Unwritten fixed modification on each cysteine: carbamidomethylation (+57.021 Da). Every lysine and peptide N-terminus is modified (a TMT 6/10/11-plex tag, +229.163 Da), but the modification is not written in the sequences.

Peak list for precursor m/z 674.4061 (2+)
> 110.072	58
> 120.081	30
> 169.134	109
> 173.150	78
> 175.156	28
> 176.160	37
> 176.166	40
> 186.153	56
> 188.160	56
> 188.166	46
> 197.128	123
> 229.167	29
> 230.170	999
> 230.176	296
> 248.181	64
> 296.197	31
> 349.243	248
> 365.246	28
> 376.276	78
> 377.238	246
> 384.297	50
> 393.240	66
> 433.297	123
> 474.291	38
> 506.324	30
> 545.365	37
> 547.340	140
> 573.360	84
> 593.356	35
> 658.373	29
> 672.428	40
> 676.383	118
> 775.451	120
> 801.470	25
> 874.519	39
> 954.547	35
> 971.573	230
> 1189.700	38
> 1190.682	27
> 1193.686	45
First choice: FPVVENGK
Conf.: very high, 99%
Other candidates: -
Calculated monoisotopic mass: 1346.7964 Da
Matched intensity: 72%
Backbone bonds with an ion: 7 of 7
Protein: Membrane cofactor protein (CD46, P15529)
Precursor neutral mass: 1346.798 Da
Interpreted peaks:
  230.170 tag ion
  349.243 a1
  377.238 b1
  971.573 y7
  547.340 y3
  433.297 y2
  197.128 internal PV
  775.451 y5
  676.383 y4
  169.134 internal PV-CO
  573.360 b3
  376.276 y1
  672.428 b4
  874.519 y6
  474.291 b2
  545.365 a3
  954.547 y7-NH3
  296.197 internal PVV
  120.081 imm. F
  658.373 y4-H2O
  801.470 b5

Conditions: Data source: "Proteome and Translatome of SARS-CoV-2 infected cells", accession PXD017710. Species: Homo sapiens. Experimental condition: run type: fraction series; material: cells; fraction: 5. Digestion protease: trypsin. Instrument: Q Exactive HF (fragmentation by HCD).